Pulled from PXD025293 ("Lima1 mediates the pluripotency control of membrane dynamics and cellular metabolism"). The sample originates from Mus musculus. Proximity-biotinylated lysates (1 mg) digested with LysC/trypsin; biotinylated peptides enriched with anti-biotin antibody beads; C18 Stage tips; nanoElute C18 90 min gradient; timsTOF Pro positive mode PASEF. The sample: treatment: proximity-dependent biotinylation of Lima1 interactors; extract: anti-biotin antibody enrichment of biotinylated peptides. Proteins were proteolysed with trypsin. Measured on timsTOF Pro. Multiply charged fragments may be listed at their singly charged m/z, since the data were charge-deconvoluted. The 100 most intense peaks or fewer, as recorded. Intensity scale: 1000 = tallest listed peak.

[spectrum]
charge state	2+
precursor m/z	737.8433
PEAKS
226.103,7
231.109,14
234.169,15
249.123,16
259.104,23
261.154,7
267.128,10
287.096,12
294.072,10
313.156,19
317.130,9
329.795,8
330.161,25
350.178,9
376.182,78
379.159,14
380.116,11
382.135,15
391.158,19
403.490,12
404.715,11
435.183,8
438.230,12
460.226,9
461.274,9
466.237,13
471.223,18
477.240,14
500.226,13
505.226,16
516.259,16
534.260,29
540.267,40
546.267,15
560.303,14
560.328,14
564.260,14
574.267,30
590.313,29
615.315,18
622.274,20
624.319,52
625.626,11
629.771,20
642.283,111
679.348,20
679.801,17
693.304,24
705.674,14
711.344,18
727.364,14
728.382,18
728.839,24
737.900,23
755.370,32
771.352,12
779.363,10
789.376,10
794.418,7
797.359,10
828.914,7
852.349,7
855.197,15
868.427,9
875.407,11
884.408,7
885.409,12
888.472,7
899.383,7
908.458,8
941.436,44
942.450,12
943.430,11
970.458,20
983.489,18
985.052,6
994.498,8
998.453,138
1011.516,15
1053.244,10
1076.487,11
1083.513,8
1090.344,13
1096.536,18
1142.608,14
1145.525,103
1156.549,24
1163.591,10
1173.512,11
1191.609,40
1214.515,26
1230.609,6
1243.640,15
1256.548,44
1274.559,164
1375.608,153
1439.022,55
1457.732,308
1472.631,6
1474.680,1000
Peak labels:
ion	m/z
y3	261.15
b3	330.16
y4	376.18
HED internal	382.14
EFGG internal	391.16
y9^2	471.22
b4	477.24
y5	505.23
b5	534.26
y11-H2O^2	564.26
y6	642.28
y13-NH3^2	679.80
p-H2O^2	728.84
y7	755.37
y8	884.41
y9	941.44
b9	970.46
y10	998.45
y11	1145.53
b11	1214.52
y12-H2O	1256.55
y12	1274.56
y13	1375.61
p	1474.68
Candidate sequences:
- VTEFGGELHEDGGK (99%)
PTMs: none
Theoretical neutral mass: 1473.6736 Da
Share of listed intensity explained: 60%
Bond coverage: 11 of 13
Source protein: CGG triplet repeat-binding protein 1 (Cggbp1, Q8BHG9)